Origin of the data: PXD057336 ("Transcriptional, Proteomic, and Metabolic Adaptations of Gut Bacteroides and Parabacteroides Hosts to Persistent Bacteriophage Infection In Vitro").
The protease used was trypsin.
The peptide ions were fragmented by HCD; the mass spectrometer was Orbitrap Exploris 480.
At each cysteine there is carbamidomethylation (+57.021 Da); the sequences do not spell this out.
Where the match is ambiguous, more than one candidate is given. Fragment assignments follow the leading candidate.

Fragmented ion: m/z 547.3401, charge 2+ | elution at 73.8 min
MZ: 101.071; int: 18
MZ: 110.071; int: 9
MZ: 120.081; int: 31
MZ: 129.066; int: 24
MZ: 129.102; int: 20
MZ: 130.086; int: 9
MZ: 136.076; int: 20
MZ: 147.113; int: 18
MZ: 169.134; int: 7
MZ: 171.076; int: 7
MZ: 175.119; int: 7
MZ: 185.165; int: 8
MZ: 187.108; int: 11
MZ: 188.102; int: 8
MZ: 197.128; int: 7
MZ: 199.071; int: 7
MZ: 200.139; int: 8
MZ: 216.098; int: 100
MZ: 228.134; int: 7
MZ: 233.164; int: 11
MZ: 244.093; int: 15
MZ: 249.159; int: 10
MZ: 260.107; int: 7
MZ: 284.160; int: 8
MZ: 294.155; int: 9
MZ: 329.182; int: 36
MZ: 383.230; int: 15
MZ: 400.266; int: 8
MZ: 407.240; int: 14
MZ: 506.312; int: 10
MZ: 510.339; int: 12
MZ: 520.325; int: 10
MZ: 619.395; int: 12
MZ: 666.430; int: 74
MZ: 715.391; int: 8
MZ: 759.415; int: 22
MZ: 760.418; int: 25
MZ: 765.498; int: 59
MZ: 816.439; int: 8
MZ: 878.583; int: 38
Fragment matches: {"147.113": "y1", "510.339": "y4", "666.430": "y6", "765.498": "y7", "878.583": "y8", "216.098": "b2", "329.182": "b3", "129.102": "y1-H2O", "130.086": "y1-NH3", "199.071": "b2-NH3", "188.102": "a2", "200.139": "int NL-CO", "228.134": "int NL", "294.155": "int GVH", "407.240": "int GVHL", "110.071": "H immonium"}
Peptide: TNLVGVHLLK (99%)
Formula: C50H88N14O13; Theoretical neutral mass: 1092.6655 Da; Precursor mass error: +0.1 ppm; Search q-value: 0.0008; Neutral mass: 1092.666 Da; Termini: one end was not made by the enzyme